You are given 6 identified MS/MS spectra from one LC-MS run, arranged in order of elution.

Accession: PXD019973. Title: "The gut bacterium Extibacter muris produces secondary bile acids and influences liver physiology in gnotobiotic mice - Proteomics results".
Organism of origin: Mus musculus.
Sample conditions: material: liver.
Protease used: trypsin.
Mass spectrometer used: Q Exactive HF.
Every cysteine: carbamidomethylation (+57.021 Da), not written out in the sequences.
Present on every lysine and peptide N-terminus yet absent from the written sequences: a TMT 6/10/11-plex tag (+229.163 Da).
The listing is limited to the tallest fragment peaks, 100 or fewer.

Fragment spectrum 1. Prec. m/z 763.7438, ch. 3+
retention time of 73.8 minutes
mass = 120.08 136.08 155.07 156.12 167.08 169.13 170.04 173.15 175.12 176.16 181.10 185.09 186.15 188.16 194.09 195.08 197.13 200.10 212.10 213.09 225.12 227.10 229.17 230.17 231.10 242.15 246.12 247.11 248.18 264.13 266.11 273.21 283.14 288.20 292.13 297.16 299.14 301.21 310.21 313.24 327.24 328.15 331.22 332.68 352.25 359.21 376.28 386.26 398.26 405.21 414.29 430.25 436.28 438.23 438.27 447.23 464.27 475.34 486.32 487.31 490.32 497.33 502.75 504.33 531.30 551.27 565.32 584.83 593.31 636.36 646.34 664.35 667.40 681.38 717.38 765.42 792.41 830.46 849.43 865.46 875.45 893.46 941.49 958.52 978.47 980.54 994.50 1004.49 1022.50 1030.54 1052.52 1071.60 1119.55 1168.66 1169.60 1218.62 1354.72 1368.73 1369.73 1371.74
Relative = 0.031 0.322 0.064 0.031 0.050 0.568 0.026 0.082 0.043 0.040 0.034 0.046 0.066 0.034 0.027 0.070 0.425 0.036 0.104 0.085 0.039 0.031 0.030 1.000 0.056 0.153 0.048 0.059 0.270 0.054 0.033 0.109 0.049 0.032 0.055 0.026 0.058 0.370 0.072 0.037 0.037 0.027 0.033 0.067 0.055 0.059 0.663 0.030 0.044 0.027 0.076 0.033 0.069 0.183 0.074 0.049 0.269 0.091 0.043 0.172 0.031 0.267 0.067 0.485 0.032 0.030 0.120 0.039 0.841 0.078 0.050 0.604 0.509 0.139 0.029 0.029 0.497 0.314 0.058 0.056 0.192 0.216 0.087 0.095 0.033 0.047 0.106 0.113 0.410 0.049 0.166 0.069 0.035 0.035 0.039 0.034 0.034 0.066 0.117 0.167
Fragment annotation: 376.28 y1, 504.33 y2, 667.40 y3, 830.46 y4, 958.52 y5, 1071.60 y6, 301.21 b1, 464.27 b2, 593.31 b3, 664.35 b4, 792.41 b5, 893.46 b6, 1022.50 b7, 1119.55 b8, 1218.62 b9, 486.32 y2-18, 487.31 y2-17, 941.49 y5-17, 646.34 b4-18, 875.45 b6-18, 1004.49 b7-18, 273.21 a1, 436.28 a2, 565.32 a3, 636.36 a4, 865.46 a6, 994.50 a7, 169.13 internal-PV-28, 197.13 internal-PV, 200.10 internal-AQ, 213.09 internal-TE-18, 227.10 internal-EP, 231.10 internal-TE, 242.15 internal-LQ, 264.13 internal-QY-28, 292.13 internal-QY, 310.21 internal-PVL, 328.15 internal-TEP, 405.21 internal-LQY, 438.27 internal-PVLQ, 136.08 Y immonium, 230.17 cleaved tag
Possible identities: {"AYEAQTEPVLQYYQK": "firm, 99%"}
Modified residues: only the fixed ones; Elemental formula: C100[13C]8H163N21[15N]2O31; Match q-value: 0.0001; Order taken from the database: none

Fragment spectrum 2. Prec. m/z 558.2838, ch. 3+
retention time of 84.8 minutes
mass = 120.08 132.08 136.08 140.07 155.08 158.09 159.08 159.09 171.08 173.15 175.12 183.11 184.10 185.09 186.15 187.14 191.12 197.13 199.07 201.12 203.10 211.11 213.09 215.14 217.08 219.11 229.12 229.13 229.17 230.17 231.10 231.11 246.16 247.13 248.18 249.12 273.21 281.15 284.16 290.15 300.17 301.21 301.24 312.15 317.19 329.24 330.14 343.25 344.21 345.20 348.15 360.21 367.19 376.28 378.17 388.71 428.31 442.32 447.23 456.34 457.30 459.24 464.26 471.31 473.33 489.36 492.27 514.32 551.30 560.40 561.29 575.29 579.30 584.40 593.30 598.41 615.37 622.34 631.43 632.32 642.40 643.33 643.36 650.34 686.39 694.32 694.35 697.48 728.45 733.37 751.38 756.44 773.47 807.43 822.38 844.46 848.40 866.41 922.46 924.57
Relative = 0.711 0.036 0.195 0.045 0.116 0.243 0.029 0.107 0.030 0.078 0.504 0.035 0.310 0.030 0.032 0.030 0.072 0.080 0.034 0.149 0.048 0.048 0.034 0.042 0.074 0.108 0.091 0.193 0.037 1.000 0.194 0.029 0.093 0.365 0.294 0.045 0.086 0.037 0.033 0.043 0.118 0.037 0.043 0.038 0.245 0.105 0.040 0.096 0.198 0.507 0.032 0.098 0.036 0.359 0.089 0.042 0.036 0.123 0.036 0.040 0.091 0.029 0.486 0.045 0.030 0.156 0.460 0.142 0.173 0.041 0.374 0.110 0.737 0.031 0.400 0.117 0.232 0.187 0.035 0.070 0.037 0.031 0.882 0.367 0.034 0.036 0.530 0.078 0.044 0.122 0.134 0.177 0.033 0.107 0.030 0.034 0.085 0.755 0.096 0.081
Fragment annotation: 175.12 y1, 246.16 y2, 317.19 y3, 464.26 y4, 593.30 y5, 694.35 y6, 807.43 y7, 922.46 y8, 345.20 b1, 492.27 b2, 579.30 b3, 650.34 b4, 751.38 b5, 866.41 b6, 158.09 y1-17, 229.13 y2-17, 300.17 y3-17, 447.23 y4-17, 575.29 y5-18, 561.29 b3-18, 632.32 b4-18, 733.37 b5-18, 848.40 b6-18, 551.30 a3, 622.34 a4, 159.08 internal-SA, 187.14 internal-LT-28, 191.12 internal-FA-28, 197.13 internal-LT-18, 199.07 internal-TD-18, 201.12 internal-DL-28, 203.10 internal-TE-28, 213.09 internal-TE-18, 215.14 internal-LT, 217.08 internal-TD, 219.11 internal-FA, 229.12 internal-DL, 231.10 internal-TE, 290.15 internal-FAA, 330.14 internal-EFA-18, 348.15 internal-EFA, 378.17 internal-TEF, 120.08 F immonium, 230.17 cleaved tag
Possible identities: {"DFSATDLTEFAAR": "firm, 99%"}
Modified residues: only the fixed ones; Elemental formula: C71[13C]4H114N17[15N]O25; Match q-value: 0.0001; Order taken from the database: none

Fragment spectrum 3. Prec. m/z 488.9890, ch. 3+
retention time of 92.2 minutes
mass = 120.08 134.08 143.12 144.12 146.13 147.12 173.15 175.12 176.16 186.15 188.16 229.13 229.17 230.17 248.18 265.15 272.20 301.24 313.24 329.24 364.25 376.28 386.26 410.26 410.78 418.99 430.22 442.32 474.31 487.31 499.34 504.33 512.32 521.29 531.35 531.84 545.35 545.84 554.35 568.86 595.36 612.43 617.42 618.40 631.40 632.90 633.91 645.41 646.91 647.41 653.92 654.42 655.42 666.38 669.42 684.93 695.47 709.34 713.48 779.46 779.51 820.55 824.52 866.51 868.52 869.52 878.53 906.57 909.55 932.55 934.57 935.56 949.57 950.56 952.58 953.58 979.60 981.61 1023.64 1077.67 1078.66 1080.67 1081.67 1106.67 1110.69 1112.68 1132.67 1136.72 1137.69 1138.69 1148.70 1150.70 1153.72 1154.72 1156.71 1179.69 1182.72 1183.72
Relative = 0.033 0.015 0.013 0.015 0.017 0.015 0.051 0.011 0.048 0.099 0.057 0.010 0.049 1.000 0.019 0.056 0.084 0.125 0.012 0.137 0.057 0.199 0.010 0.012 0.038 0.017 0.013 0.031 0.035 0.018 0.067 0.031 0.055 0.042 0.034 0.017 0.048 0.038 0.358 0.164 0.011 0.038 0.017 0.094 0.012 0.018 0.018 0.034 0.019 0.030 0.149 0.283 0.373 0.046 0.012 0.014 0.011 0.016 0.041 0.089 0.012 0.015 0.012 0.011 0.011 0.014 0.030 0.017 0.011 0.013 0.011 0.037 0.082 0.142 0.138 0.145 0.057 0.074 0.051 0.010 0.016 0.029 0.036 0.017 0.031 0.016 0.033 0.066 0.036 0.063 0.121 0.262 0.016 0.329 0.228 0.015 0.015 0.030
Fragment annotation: 376.28 y1, 504.33 y2, 779.46 y5, 1136.72 y6, 568.86 y6^2+, 329.24 b1, 545.35 b6^2+, 487.31 y2-17, 301.24 a1, 120.08 F immonium, 230.17 cleaved tag
Possible identities: {"VKFAGQK": "good, 85%"}
Modified residues: only the fixed ones; Elemental formula: C60[13C]12H120N13[15N]3O15; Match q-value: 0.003; Order taken from the database: F3-G5

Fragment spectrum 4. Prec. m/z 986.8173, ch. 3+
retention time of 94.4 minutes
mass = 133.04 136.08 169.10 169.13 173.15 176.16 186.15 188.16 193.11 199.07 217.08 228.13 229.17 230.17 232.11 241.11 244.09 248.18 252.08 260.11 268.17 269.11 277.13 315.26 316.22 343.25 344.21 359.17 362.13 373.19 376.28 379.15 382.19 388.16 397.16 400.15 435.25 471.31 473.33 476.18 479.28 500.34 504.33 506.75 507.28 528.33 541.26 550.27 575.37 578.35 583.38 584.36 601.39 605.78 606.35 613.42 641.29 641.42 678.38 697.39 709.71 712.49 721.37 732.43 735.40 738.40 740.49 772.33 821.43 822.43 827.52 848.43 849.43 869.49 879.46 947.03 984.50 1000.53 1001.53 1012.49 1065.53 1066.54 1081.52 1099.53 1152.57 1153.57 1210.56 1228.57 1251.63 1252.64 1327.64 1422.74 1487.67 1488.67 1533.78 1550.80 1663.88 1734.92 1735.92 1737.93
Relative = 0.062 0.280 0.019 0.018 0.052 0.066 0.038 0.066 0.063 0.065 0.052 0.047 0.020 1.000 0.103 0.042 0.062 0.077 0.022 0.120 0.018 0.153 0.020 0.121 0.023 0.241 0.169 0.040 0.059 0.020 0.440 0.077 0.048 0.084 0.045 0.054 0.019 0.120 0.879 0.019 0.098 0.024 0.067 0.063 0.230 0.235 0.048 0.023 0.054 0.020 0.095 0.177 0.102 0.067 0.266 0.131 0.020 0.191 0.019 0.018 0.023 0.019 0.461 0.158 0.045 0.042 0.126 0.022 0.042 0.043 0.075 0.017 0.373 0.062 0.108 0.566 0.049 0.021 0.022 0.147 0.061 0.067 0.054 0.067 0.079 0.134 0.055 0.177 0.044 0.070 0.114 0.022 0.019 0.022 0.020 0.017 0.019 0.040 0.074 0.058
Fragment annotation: 376.28 y1, 473.33 y2, 601.39 y3, 732.43 y4, 869.49 y5, 435.25 y5^2+, 1000.53 y6, 344.21 b1, 507.28 b2, 606.35 b3, 721.37 b4, 849.43 b5, 1012.49 b6, 1099.53 b7, 1228.57 b8, 1327.64 b9, 1487.67 b10, 583.38 y3-18, 584.36 y3-17, 1081.52 b7-18, 1210.56 b8-18, 316.22 a1, 479.28 a2, 578.35 a3, 821.43 a5, 984.50 a6, 199.07 internal-SE-18, 217.08 internal-SE, 228.13 internal-VQ, 232.11 internal-VC-28, 241.11 internal-MH-28, 244.09 internal-DQ, 260.11 internal-VC, 269.11 internal-MH, 359.17 internal-VCV, 373.19 internal-QML, 382.19 internal-LMH, 388.16 internal-CVQ, 397.16 internal-HMQ, 400.15 internal-MHM, 476.18 internal-SEVC, 133.04 C(cam) immonium, 136.08 Y immonium, 230.17 cleaved tag, 822.43 a5 isotope, 1001.53 y6 isotope, 1488.67 b10 isotope
Possible identities: {"NYVDQYSEVCVQMLMHMQPK": "firm, 99%"}
Modified residues: only the fixed ones; Elemental formula: C123[13C]8H206N30[15N]2O37S4; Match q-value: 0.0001; Order taken from the database: V11-L14

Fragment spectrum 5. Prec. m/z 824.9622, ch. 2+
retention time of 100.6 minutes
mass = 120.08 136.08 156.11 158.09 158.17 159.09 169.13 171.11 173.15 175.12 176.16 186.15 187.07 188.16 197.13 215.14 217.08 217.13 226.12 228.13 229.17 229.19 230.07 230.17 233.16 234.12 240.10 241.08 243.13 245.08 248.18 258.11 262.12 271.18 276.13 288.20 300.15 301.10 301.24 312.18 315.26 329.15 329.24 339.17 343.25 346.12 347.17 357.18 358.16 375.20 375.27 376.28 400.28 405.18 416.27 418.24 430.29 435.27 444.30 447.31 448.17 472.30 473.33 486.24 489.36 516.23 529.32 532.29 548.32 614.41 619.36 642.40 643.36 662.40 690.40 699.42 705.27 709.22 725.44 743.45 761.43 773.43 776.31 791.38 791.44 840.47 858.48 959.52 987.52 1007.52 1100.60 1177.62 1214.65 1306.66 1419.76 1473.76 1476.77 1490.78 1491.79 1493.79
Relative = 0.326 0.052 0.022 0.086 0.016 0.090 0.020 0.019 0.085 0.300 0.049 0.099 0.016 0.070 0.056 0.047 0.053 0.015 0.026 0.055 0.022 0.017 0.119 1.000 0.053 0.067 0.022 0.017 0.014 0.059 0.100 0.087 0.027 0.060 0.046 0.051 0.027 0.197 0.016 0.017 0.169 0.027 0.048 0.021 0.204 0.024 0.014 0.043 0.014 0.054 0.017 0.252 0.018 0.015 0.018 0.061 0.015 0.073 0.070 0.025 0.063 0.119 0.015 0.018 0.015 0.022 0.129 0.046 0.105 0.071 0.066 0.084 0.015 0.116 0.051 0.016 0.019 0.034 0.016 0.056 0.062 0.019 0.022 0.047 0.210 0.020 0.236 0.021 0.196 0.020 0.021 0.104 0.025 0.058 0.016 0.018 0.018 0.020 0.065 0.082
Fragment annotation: 175.12 y1, 288.20 y2, 435.27 y3, 662.40 y5, 791.44 y6, 1007.52 y8, 1177.62 y10, 1306.66 y11, 343.25 b1, 472.30 b2, 529.32 b3, 642.40 b4, 743.45 b5, 858.48 b6, 987.52 b7, 1100.60 b8, 1214.65 b9, 158.09 y1-17, 271.18 y2-17, 418.24 y3-17, 532.29 y4-17, 773.43 y6-18, 725.44 b5-18, 840.47 b6-18, 315.26 a1, 444.30 a2, 614.41 a4, 959.52 a7, 171.11 internal-GL, 187.07 internal-EG, 197.13 internal-LT-18, 215.14 internal-LT, 217.08 internal-TD, 228.13 internal-IN, 234.12 internal-NF-28, 243.13 internal-EI, 245.08 internal-DE, 262.12 internal-NF, 300.15 internal-EGL, 339.17 internal-EIN-18, 346.12 internal-TDE, 357.18 internal-EIN, 358.16 internal-DEI, 375.20 internal-INF, 120.08 F immonium, 230.17 cleaved tag
Possible identities: {"LEGLTDEINFLR": "firm, 99%"}
Modified residues: only the fixed ones; Elemental formula: C71[13C]4H122N17[15N]O23; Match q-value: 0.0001; Order taken from the database: none

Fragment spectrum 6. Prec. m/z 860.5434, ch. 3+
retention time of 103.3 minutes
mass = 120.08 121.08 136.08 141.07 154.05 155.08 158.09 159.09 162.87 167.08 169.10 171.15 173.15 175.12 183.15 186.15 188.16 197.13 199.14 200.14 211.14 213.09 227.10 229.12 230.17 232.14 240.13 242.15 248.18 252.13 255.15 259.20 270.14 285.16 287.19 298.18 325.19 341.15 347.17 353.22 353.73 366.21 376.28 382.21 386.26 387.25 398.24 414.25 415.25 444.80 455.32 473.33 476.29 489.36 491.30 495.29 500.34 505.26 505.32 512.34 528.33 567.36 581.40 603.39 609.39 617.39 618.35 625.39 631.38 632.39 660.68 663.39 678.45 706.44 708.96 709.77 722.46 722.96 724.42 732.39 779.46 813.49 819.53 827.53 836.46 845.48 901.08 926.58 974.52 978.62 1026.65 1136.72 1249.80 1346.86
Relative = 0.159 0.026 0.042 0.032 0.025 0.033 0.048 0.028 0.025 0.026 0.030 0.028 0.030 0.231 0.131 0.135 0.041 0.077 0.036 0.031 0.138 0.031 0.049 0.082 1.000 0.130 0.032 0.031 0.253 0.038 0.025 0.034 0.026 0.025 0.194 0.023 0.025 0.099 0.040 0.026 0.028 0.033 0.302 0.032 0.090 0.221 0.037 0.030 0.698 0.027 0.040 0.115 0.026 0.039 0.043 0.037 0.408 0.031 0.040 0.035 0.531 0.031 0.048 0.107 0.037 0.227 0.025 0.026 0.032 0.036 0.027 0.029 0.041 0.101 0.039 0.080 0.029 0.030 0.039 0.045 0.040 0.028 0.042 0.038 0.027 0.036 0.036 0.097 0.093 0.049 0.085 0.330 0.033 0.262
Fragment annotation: 175.12 y1, 813.49 y7, 926.58 y8, 1136.72 y10, 1249.80 y11, 1346.86 y12, 901.08 y14^2+, 1026.65 y17^2+, 287.19 b1, 415.25 b2, 528.33 b3, 625.39 b4, 779.46 b6, 617.39 b8^2+, 722.46 b10^2+, 827.53 b12^2+, 158.09 y1-17, 259.20 a1, 387.25 a2, 500.34 a3, 155.08 internal-PG, 183.15 internal-LP-28, 211.14 internal-LP, 242.15 internal-QL, 252.13 internal-PPG, 285.16 internal-LGN, 398.24 internal-ILGN, 455.32 internal-PK, 495.29 internal-PILGN, 512.34 internal-GPK, 609.39 internal-PGPK, 706.44 internal-PPGPK, 819.53 internal-PGPKPL, 230.17 cleaved tag, 722.96 b10^2+ isotope
Possible identities: {"GQLPPGPKPLPILGNLLQLR": "firm, 99%"}
Modified residues: only the fixed ones; Elemental formula: C115[13C]8H209N29[15N]2O28; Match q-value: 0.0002; Order taken from the database: P5-G6, P7-K8, P11-I12, G14-L19